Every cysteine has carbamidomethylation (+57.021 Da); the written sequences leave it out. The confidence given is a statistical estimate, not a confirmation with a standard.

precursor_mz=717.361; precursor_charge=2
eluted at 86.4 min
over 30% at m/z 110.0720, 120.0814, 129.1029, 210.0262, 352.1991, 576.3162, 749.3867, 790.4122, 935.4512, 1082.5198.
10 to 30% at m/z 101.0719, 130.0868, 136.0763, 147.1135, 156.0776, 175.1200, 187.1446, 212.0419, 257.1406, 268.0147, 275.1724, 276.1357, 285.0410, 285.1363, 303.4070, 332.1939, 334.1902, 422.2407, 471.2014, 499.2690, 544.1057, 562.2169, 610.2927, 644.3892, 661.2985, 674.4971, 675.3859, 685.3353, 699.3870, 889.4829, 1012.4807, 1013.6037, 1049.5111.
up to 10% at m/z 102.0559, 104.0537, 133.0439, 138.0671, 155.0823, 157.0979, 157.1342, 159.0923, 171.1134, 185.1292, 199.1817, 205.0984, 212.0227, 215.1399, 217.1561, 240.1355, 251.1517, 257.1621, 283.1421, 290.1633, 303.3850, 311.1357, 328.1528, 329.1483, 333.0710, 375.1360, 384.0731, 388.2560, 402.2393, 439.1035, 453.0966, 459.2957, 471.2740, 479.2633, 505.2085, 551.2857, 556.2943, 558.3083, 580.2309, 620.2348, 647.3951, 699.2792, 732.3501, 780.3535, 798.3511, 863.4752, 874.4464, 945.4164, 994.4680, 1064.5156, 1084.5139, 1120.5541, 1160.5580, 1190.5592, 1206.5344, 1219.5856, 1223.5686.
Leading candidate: TLHFGEPTEFQK 99%
Mods: none
Molecular formula: C66H96N16O20
Calculated monoisotopic mass: 1432.6987 Da
Matched intensity: 44%
Bond coverage: 9 of 11
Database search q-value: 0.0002
Protein: Xaa-Pro aminopeptidase ApepP (ApepP, Q9VJG0)
Protein positions: 423-434
Stretches of unproven order: T1-L2, P7-T8
Fragment annotation: 101.0719 [imm Q]; 102.0559 [imm E]; 110.0720 [imm H]; 120.0814 [imm F]; 129.1029 [y1-H2O]; 130.0868 [y1-NH3]; 147.1135 [y1]; 187.1446 [a2]; 215.1399 [b2]; 257.1621 [y2-H2O]; 275.1724 [y2]; 328.1528 [int(EPT)]; 334.1902 [b3-H2O]; 352.1991 [b3]; 422.2407 [y3]; 471.2014 [int(HFGE)]; 471.2740 [a4]; 499.2690 [b4]; 551.2857 [y4]; 556.2943 [b5]; 610.2927 [y10++]; 685.3353 [b6]; 749.3867 [y6]; 935.4512 [y8]; 994.4680 [b9-H2O]; 1012.4807 [b9]; 1064.5156 [y9-H2O]; 1082.5198 [y9]; 1219.5856 [y10]

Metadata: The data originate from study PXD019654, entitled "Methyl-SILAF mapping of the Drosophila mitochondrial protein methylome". Sampled organism(s): Drosophila melanogaster. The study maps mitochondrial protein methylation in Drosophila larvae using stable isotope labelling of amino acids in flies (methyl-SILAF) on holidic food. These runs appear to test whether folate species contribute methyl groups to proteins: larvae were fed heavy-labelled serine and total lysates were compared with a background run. Enzymatic digestion was performed using trypsin. Fragmentation used: HCD.